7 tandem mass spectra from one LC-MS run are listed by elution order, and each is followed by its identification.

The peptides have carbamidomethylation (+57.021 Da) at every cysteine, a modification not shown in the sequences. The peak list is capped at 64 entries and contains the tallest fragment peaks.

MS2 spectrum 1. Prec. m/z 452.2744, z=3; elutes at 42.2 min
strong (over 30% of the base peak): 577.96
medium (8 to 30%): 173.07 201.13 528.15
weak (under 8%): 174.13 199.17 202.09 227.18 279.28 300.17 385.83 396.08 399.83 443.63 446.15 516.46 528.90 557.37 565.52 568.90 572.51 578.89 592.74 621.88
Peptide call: SIVGADRVPLLSK, highly likely, 90%
PTMs: none | Calculated mass: 1353.7980 Da | Matched intensity: 81% | Neutral mass: 1353.801 Da
Peak annotations:
173.07	a2+
201.13	b2+
300.17	b3+
385.83	y11+++
528.15	y10++
557.37	y5+
568.90	y11-H2O++
577.96	y11++

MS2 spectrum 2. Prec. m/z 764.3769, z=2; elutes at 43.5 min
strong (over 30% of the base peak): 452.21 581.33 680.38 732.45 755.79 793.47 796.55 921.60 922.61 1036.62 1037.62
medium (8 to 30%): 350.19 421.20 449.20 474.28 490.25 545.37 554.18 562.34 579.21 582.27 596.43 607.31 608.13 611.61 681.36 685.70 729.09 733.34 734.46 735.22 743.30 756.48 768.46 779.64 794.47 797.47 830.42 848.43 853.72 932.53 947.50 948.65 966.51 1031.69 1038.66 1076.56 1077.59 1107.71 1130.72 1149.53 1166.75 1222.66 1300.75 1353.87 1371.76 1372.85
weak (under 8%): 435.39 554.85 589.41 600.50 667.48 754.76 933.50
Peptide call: ASFDADKLVENYR, almost certain, 99%
PTMs: none | Calculated mass: 1526.7365 Da | Matched intensity: 60% | Source protein: Large ribosomal subunit protein uL1 (rplA, U1GDZ8) | Neutral mass: 1526.739 Da
Peak annotations:
421.20	b4+
435.39	y3-NH3+
452.21	y3+
474.28	b5-H2O+
581.33	y4+
582.27	y4+ isotope
589.41	b6-H2O+
607.31	b6+
680.38	y5+
681.36	y5+ isotope
729.09	y12++
755.79	precursor-H2O++
793.47	y6+
794.47	y6+ isotope
830.42	b8-H2O+
848.43	b8+
921.60	y7+
922.61	y7+ isotope
947.50	b9+
948.65	b9+ isotope
1036.62	y8+
1037.62	y8+ isotope
1076.56	b10+
1077.59	b10+ isotope
1107.71	y9+
1222.66	y10+

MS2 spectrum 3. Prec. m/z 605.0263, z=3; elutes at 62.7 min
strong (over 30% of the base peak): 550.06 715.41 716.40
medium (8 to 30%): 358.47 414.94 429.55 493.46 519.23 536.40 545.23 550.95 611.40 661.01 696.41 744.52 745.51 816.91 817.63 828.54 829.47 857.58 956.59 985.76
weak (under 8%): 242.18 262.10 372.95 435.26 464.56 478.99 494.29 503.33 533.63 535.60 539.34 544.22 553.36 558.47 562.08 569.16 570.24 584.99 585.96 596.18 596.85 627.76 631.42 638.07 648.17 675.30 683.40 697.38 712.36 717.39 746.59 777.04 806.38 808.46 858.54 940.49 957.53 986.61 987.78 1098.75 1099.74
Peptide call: LHAIPVLLQLPVGAEDK, almost certain, 99%
PTMs: none | Calculated mass: 1812.0509 Da | Matched intensity: 68% | Source protein: Elongation factor G (fusA, A0A9X5LUN3) | Neutral mass: 1812.057 Da
Peak annotations:
262.10	y2+
358.47	y7++
414.94	y8++
429.55	b8++
435.26	b4+
478.99	y9++
493.46	b9++
519.23	y5+
550.06	b10++
631.42	b6+
648.17	b12++
715.41	y7+
716.40	y7+ isotope
744.52	b7+
745.51	b7+ isotope
828.54	y8+
829.47	y8+ isotope
857.58	b8+
858.54	b8+ isotope
956.59	y9+
957.53	y9+ isotope
985.76	b9+
986.61	b9+ isotope
1098.75	b10+
1099.74	b10+ isotope

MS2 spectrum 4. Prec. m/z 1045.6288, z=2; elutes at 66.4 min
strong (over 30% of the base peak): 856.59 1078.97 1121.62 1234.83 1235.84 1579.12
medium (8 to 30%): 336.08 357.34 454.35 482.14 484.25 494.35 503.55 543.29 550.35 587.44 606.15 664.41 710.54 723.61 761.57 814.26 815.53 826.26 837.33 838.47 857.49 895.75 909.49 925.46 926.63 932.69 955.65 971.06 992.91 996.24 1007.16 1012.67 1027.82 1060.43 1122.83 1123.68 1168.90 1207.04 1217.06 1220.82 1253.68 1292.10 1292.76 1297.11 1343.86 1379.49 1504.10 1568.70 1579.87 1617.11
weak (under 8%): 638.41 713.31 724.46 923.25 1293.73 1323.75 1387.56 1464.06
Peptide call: LILTAPIDKLGVPGDIVEVK, highly likely, 90%
PTMs: none | Calculated mass: 2089.2398 Da | Matched intensity: 44% | Neutral mass: 2089.243 Da
Peak annotations:
357.34	y3-H2O+
494.35	b5-H2O+
587.44	y5+
856.59	y8+
857.49	y8+ isotope
923.25	b18++
932.69	y18++
955.65	y9+
1012.67	y10+
1078.97	b10+
1234.83	b12+
1235.84	b12+ isotope
1253.68	y12+
1464.06	y14-H2O+
1504.10	b15+
1579.12	y15+
1617.11	b16+

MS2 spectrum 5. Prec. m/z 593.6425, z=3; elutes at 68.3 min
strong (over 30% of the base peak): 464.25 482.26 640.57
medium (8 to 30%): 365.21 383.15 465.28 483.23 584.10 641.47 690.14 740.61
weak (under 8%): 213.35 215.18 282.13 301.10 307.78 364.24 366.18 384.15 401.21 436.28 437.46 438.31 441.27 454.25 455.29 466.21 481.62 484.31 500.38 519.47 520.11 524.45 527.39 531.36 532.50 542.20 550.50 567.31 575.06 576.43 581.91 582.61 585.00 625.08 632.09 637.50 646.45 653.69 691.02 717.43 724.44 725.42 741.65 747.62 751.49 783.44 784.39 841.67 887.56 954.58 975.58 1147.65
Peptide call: EGLTVLEYFISTHGGR, almost certain, 99%
PTMs: none | Calculated mass: 1777.8999 Da | Matched intensity: 55% | Source protein: DNA-directed RNA polymerase subunit beta' (rpoC, A0A9X5LVD1) | Neutral mass: 1777.906 Da
Peak annotations:
383.15	b4-H2O+
384.15	b4-H2O+ isotope
401.21	b4+
482.26	b5-H2O+
483.23	b5-H2O+ isotope
500.38	b5+
519.47	y9++
584.10	y10++
640.57	y11++
690.14	y12++
724.44	b7-H2O+
725.42	b7-H2O+ isotope
740.61	y13++

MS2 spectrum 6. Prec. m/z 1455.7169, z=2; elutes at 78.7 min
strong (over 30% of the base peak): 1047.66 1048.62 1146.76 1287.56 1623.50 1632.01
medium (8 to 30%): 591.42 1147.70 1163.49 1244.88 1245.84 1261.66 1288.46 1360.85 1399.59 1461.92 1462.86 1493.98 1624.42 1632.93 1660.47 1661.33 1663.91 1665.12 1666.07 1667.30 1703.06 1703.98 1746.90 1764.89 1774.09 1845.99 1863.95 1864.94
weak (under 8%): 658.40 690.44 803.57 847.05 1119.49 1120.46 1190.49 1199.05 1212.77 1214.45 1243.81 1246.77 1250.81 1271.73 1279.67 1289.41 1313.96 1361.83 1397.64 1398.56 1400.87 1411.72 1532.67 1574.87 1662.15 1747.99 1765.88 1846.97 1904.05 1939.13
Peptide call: SVAGFSNSEEEAAGLTDVVPFLVEDSLK, highly likely, 90%
PTMs: none | Calculated mass: 2909.4182 Da | Matched intensity: 59% | Source protein: DJ-1/PfpI family protein (H641_07807, U1F889) | Neutral mass: 2909.419 Da
Peak annotations:
591.42	y5+
690.44	y6+
803.57	y7+
1047.66	y9+
1048.62	y9+ isotope
1119.49	b11-H2O+
1146.76	y10+
1147.70	y10+ isotope
1190.49	b12-H2O+
1245.84	y11+
1246.77	y11+ isotope
1261.66	b13-H2O+
1279.67	b13+
1360.85	y12+
1361.83	y12+ isotope
1461.92	y13+
1462.86	y13+ isotope
1532.67	b16-H2O+
1574.87	y14+
1632.01	y15+
1632.93	y15+ isotope
1703.06	y16+
1703.98	y16+ isotope
1746.90	b18-H2O+
1764.89	b18+
1765.88	b18+ isotope
1774.09	y17+
1845.99	b19-H2O+
1863.95	b19+
1864.94	b19+ isotope

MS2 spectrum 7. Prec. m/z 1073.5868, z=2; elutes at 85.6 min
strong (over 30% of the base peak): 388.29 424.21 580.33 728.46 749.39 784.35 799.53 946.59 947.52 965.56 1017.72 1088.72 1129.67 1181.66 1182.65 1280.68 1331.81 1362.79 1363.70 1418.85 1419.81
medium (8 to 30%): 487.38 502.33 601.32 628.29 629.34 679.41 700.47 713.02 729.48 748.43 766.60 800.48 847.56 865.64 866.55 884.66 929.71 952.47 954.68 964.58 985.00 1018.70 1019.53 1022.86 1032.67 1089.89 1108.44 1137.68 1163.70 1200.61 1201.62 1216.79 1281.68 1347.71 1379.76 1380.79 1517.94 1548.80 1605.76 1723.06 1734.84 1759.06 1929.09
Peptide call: MLAELAVSDQAAFAQLVAVAK, almost certain, 99%
PTMs: none | Calculated mass: 2145.1504 Da | Matched intensity: 41% | Source protein: Large ribosomal subunit protein bL20 (rplT, U1F8W7) | Neutral mass: 2145.159 Da
Peak annotations:
388.29	y4+
487.38	y5+
601.32	a6+
700.47	a7+
728.46	b7+ or y7+
799.53	y8+
800.48	y8+ isotope
929.71	y9-NH3+
946.59	y9+
1017.72	y10+
1018.70	y10+ isotope
1088.72	y11+
1089.89	y11+ isotope
1129.67	b11+
1200.61	b12+
1201.62	b12+ isotope
1216.79	y12+
1331.81	y13+
1347.71	b13+
1418.85	y14+
1419.81	y14+ isotope
1517.94	y15+
1759.06	b17+
1929.09	b19+

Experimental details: Organism: Cutibacterium granulosum DSM 20700. Protein cleavage by trypsin. MS2 spectra: CID, acquired on Orbitrap Fusion Lumos. Expect fragment mass errors of up to 0.5 m/z.